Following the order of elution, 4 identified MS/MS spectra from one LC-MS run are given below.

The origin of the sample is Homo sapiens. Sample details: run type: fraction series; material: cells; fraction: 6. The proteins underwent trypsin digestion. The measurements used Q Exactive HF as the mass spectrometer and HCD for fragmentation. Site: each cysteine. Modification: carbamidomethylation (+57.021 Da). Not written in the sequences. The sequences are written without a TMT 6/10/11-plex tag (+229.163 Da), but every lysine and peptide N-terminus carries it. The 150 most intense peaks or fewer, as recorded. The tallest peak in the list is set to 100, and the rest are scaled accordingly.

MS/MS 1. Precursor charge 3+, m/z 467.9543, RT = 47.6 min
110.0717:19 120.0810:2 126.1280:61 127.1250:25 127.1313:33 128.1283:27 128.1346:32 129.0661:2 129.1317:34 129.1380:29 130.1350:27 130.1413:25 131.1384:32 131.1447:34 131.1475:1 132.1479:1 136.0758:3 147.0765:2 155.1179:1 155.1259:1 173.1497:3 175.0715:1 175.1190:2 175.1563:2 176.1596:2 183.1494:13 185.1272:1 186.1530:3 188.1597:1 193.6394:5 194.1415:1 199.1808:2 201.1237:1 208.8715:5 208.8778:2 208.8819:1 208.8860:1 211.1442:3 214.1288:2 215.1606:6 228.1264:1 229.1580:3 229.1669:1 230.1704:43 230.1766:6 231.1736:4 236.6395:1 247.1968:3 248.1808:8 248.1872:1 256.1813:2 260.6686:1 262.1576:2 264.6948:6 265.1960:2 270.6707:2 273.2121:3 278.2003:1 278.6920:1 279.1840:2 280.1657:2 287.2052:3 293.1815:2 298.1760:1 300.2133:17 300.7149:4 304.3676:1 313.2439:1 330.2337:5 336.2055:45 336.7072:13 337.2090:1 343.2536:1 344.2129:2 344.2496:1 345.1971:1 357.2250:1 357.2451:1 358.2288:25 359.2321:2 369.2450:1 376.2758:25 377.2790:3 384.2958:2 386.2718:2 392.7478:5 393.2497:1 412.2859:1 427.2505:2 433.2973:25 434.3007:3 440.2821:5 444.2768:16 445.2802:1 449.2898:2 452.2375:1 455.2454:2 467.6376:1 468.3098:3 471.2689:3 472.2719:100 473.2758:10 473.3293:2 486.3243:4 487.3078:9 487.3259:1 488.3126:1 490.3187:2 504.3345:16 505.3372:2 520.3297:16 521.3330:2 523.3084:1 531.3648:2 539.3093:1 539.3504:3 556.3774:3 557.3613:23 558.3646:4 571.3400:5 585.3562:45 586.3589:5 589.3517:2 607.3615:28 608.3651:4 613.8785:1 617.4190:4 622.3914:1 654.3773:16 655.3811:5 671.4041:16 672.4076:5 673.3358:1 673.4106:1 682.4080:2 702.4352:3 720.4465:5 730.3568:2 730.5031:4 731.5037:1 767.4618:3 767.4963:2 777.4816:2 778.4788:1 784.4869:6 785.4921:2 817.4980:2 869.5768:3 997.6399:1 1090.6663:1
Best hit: QNLPLSSGK, 99%
Modifications: only the fixed ones
Share of listed intensity explained: 68%
Identified fragments:
126.1280 reporter
127.1250 reporter
127.1313 reporter
128.1283 reporter
128.1346 reporter
129.1317 reporter
129.1380 reporter
130.1350 reporter
130.1413 reporter
131.1384 reporter
131.1447 reporter
131.1475 reporter
132.1479 reporter iso1
147.0765 SS-CO internal
175.0715 SS internal
183.1494 LP-CO internal
201.1237 LS internal
211.1442 LP internal
230.1704 cleaved tag
231.1736 cleaved tag iso1
260.6686 y(3)++
280.1657 PLS-H2O internal
298.1760 PLS internal
330.2337 a(1)+
358.2288 b(1)+
359.2321 b(1)+ iso1
376.2758 y(1)+
377.2790 y(1)+ iso1
433.2973 y(2)+
434.3007 y(2)+ iso1
444.2768 a(2)+
445.2802 a(2)+ iso1
455.2454 b(2)-NH3+
472.2719 b(2)+
473.2758 b(2)+ iso1
520.3297 y(3)+
521.3330 y(3)+ iso1
557.3613 a(3)+
558.3646 a(3)+ iso1
585.3562 b(3)+
586.3589 b(3)+ iso1
589.3517 y(4)-H2O+
607.3615 y(4)+
608.3651 y(4)+ iso1
682.4080 b(4)+
702.4352 y(5)-H2O+
720.4465 y(5)+
777.4816 b(5)-H2O+
778.4788 b(5)-H2O+ iso1
817.4980 y(6)+
Likely interfering peptide: RAVDLIQK (3+), giving y(2)+ 504.3345, b(3)+ 556.3774, y(3)+ 617.4190, b(4)+ 671.4041, y(4)+ 730.5031, b(5)+ 784.4869

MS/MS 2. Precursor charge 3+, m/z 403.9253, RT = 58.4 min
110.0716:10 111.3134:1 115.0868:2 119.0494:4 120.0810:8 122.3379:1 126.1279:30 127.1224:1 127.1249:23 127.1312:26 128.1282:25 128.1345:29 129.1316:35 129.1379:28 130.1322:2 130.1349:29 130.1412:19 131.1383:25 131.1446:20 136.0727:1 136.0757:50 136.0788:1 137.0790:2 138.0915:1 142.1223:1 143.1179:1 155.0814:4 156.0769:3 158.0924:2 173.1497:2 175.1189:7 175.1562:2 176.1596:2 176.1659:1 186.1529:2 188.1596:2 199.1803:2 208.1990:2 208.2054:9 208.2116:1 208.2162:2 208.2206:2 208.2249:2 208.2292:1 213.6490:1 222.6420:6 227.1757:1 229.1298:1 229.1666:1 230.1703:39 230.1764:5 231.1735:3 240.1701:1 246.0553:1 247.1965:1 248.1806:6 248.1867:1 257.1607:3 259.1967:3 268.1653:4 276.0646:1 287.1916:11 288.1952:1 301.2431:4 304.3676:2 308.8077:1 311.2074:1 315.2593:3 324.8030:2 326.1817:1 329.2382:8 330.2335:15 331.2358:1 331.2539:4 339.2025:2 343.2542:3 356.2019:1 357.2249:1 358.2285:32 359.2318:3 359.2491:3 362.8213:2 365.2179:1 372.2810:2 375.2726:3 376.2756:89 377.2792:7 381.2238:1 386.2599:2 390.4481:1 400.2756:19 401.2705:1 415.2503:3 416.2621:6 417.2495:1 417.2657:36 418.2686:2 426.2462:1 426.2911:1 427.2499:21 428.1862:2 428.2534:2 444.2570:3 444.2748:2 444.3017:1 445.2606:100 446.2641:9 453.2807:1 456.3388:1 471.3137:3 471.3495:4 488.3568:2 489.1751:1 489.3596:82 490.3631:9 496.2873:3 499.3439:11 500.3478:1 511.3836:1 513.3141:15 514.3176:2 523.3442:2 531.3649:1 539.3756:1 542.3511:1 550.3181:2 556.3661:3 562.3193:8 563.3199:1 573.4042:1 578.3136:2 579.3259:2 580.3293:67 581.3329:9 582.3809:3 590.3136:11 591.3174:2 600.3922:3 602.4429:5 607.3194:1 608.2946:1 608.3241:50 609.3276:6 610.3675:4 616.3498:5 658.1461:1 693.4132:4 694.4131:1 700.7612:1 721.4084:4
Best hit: GASYILK, 98%
Modifications: only the fixed ones
Share of listed intensity explained: 78%
Identified fragments:
126.1279 reporter
127.1224 reporter
127.1249 reporter
127.1312 reporter
128.1282 reporter
128.1345 reporter
129.1316 reporter
129.1379 reporter
130.1322 reporter
130.1349 reporter
130.1412 reporter
131.1383 reporter
131.1446 reporter
136.0757 imm(Y)
137.0790 imm(Y) iso1
199.1803 IL-CO internal
227.1757 IL internal
230.1703 cleaved tag
231.1735 cleaved tag iso1
259.1967 a(1)+
287.1916 b(1)+
288.1952 b(1)+ iso1
330.2335 a(2)+
331.2358 a(2)+ iso1
358.2285 b(2)+
359.2318 b(2)+ iso1
359.2491 y(1)-NH3+
376.2756 y(1)+
377.2792 y(1)+ iso1
417.2657 a(3)+
418.2686 a(3)+ iso1
427.2499 b(3)-H2O+
428.2534 b(3)-H2O+ iso1
445.2606 b(3)+
446.2641 b(3)+ iso1
471.3495 y(2)-H2O+
489.3596 y(2)+
490.3631 y(2)+ iso1
580.3293 a(4)+
581.3329 a(4)+ iso1
590.3136 b(4)-H2O+
591.3174 b(4)-H2O+ iso1
602.4429 y(3)+
608.3241 b(4)+
609.3276 b(4)+ iso1
693.4132 a(5)+
694.4131 a(5)+ iso1
721.4084 b(5)+

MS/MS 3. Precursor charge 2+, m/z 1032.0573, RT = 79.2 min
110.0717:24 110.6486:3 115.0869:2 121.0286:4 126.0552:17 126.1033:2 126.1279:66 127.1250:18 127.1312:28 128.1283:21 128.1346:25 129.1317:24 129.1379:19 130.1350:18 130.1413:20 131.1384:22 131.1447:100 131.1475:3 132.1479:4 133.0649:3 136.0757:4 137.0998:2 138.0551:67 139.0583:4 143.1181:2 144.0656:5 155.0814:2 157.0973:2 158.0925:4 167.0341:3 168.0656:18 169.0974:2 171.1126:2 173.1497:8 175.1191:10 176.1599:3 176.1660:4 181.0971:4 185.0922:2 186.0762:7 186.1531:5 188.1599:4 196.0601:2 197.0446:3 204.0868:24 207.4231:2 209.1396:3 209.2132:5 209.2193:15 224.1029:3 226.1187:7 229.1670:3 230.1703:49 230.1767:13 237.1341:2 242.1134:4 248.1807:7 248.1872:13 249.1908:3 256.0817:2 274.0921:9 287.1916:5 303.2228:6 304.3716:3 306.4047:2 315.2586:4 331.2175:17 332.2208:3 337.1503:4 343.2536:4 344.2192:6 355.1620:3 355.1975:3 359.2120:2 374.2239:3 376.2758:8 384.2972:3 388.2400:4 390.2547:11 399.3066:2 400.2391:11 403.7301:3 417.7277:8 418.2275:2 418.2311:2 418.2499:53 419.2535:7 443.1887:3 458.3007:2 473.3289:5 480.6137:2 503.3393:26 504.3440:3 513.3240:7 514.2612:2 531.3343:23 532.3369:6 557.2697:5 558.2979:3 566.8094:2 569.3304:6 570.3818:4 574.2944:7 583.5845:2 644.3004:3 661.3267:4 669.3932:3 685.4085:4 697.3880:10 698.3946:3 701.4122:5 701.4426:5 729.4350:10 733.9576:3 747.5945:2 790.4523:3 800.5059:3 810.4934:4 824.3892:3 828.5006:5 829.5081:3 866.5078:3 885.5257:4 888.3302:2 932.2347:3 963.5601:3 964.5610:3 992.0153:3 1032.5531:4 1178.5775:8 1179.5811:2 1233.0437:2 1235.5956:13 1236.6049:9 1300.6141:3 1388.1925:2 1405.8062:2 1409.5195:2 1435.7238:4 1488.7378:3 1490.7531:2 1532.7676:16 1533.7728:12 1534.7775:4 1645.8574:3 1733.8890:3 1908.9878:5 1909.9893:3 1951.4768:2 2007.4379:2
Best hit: TSLPTVGPSGLYSPSTNR, 99%
Modifications: only the fixed ones
Share of listed intensity explained: 60%
Identified fragments:
126.1279 reporter
127.1250 reporter
127.1312 reporter
128.1283 reporter
128.1346 reporter
129.1317 reporter
129.1379 reporter
130.1350 reporter
130.1413 reporter
131.1384 reporter
131.1447 reporter
131.1475 reporter
132.1479 reporter iso1
136.0757 imm(Y)
158.0925 y(1)-NH3+
175.1191 y(1)+
224.1029 GPS-H2O internal
230.1703 cleaved tag
242.1134 GPS internal
303.2228 a(1)+
331.2175 b(1)+
332.2208 b(1)+ iso1
355.1975 PTVG internal
390.2547 a(2)+
400.2391 b(2)-H2O+
418.2499 b(2)+
419.2535 b(2)+ iso1
503.3393 a(3)+
504.3440 a(3)+ iso1
513.3240 b(3)-H2O+
531.3343 b(3)+
532.3369 b(3)+ iso1
557.2697 y(5)-NH3+
574.2944 y(5)+
644.3004 y(6)-NH3+
661.3267 y(6)+
701.4426 a(5)+
729.4350 b(5)+
800.5059 a(6)+
810.4934 b(6)-H2O+
824.3892 y(7)+
828.5006 b(6)+
829.5081 b(6)+ iso1
885.5257 b(7)+
1178.5775 y(11)+
1179.5811 y(11)+ iso1
1235.5956 y(12)+
1236.6049 y(12)+ iso1
1435.7238 y(14)+
1532.7676 y(15)+
1533.7728 y(15)+ iso1
1534.7775 y(15)+ iso2
1645.8574 y(16)+

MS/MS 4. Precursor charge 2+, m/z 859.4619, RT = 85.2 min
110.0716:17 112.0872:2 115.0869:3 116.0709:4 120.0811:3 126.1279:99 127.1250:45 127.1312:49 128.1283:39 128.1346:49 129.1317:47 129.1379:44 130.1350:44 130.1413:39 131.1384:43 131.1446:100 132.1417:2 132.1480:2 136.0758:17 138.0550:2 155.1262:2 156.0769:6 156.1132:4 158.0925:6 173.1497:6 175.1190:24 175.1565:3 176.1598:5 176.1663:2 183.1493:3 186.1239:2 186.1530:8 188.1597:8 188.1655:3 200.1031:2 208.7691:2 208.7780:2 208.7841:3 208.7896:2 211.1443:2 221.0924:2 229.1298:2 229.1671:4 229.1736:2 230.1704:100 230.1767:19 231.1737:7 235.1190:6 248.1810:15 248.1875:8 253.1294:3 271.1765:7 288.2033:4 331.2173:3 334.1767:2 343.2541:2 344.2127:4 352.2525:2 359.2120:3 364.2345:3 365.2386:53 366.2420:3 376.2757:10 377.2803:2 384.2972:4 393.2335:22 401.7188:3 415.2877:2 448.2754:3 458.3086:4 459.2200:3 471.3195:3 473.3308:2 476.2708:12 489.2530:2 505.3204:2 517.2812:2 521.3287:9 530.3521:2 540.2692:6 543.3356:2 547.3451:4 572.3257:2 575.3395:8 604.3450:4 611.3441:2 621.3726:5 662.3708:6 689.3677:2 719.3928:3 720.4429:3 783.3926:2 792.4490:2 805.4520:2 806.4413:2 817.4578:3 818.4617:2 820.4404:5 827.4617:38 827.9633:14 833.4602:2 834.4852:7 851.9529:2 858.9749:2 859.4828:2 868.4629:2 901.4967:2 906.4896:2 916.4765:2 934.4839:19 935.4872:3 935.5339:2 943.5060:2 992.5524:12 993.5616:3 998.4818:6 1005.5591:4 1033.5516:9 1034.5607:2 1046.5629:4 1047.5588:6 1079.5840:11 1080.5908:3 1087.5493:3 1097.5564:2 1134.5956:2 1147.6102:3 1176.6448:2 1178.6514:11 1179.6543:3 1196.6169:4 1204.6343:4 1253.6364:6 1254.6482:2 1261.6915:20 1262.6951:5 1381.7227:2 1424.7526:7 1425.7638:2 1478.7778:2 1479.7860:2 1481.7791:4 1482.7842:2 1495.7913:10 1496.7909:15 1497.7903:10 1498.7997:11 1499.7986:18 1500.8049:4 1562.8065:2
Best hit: YM(+15.99)VSGTNVYGILR, 99%
Modifications: oxidation on M2
Share of listed intensity explained: 75%
Identified fragments:
112.0872 imm(R-NH3)
126.1279 reporter
127.1250 reporter
127.1312 reporter
128.1283 reporter
128.1346 reporter
129.1317 reporter
129.1379 reporter
130.1350 reporter
130.1413 reporter
131.1384 reporter
131.1446 reporter
132.1417 reporter iso1
132.1480 reporter iso1
136.0758 imm(Y)
158.0925 y(1)-NH3+
175.1190 y(1)+
230.1704 cleaved tag
231.1737 cleaved tag iso1
271.1765 y(2)-NH3+
288.2033 y(2)+
334.1767 YGI internal
365.2386 a(1)+
366.2420 a(1)+ iso1
393.2335 b(1)+
458.3086 y(4)+
476.2708 b(2)-CH4SO+
540.2692 b(2)+
575.3395 b(3)-CH4SO+
604.3450 y(5)-NH3+
611.3441 a(3)+
621.3726 y(5)+
662.3708 b(4)-CH4SO+
719.3928 b(5)-CH4SO+
720.4429 y(6)+
783.3926 b(5)+
817.4578 y(7)-NH3+
818.4617 y(7)-NH3+ iso1
820.4404 b(6)-CH4SO+
827.4617 precursor-CH4SO++
827.9633 precursor-CH4SO++ iso1
834.4852 y(7)+
934.4839 b(7)-CH4SO+
935.4872 b(7)-CH4SO+ iso1
935.5339 y(8)+
992.5524 y(9)+
993.5616 y(9)+ iso1
998.4818 b(7)+
1033.5516 b(8)-CH4SO+
1034.5607 b(8)-CH4SO+ iso1
1079.5840 y(10)+
1080.5908 y(10)+ iso1
1097.5564 b(8)+
1178.6514 y(11)+
1179.6543 y(11)+ iso1
1196.6169 b(9)-CH4SO+
1253.6364 b(10)-CH4SO+
1254.6482 b(10)-CH4SO+ iso1
1261.6915 y(12)-CH4SO+
1262.6951 y(12)-CH4SO+ iso1